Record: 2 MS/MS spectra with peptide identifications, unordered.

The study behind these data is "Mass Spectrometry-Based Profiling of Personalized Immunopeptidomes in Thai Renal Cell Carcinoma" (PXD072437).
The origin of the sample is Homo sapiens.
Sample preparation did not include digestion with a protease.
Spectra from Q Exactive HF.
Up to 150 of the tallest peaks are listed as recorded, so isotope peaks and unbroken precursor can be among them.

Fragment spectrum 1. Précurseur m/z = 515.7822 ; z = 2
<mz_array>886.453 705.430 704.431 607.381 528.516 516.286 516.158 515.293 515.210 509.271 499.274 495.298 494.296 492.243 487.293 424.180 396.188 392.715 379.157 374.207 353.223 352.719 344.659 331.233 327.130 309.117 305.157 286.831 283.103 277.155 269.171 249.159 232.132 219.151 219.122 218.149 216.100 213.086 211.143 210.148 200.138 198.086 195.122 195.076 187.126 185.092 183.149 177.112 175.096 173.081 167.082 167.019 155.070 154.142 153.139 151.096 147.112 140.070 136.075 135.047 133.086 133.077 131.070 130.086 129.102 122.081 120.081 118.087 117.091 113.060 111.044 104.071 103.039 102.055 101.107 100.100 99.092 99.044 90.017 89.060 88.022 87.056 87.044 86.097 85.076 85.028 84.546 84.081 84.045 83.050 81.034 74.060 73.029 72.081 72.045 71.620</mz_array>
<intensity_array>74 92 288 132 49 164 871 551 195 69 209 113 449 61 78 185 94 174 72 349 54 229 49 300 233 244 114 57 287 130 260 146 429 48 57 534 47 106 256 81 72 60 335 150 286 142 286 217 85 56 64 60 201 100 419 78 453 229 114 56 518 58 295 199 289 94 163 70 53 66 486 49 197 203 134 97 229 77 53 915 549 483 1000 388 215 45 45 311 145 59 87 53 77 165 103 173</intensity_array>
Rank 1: (-17.03)-QTNPLYLAK
Estimated probability: 0.99
Monoisotopic mass: 1029.5495 Da; Bonds covered: 7 of 8; Protein: Ras GTPase-activating-like protein IQGAP2 (IQGAP2, Q13576)
Annotated peaks: 74.060 immonium T; 84.045 a1; 84.081 immonium K-17; 86.097 immonium L/I; 87.056 immonium N; 101.107 immonium K; 129.102 y1-18; 130.086 y1-17; 136.075 immonium Y; 147.112 y1; 185.092 a2; 195.076 b2-18; 200.138 y2-18; 213.086 b2; 218.149 y2; 219.151 y2 M+1; 309.117 b3-18; 327.130 b3; 331.233 y3; 352.719 y6^2+; 353.223 y6^2+ M+1; 374.207 internal-PLY; 396.188 a4; 424.180 b4; 487.293 internal-PLYL; 494.296 y4; 495.298 y4 M+1; 607.381 y5; 704.431 y6; 705.430 y6 M+1

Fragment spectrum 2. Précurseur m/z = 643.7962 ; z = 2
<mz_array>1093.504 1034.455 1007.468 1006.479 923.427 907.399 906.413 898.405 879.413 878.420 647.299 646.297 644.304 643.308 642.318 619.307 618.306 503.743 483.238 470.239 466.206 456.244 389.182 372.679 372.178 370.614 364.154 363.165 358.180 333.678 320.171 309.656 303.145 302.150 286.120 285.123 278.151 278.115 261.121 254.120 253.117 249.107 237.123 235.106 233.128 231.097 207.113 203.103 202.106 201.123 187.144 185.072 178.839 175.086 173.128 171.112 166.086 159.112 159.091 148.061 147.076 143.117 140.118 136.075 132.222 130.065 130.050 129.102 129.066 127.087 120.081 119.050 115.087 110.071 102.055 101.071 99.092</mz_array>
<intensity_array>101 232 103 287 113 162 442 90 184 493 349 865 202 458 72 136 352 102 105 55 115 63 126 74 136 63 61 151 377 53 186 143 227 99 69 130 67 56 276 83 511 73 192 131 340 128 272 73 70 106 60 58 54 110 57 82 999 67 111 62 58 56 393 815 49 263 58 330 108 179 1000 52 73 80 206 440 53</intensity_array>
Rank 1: YRYYPYQSF
Estimated probability: 0.99
Monoisotopic mass: 1285.5768 Da; Bonds covered: 7 of 8; Protein: Galectin-3-binding protein (LGALS3BP, Q08380)
Annotated peaks: 101.071 immonium Q; 120.081 immonium F; 136.075 immonium Y; 166.086 y1; 233.128 internal-YP-28; 235.106 y2-18; 253.117 y2; 254.120 y2 M+1; 261.121 internal-YP; 303.145 b2-17; 320.171 b2; 363.165 y3-18; 372.178 b5^2+; 372.679 b5^2+ M+1; 389.182 internal-PYQ; 466.206 b3-17; 483.238 b3; 618.306 a4; 619.307 a4 M+1; 646.297 b4; 647.299 b4 M+1; 878.420 a6; 906.413 b6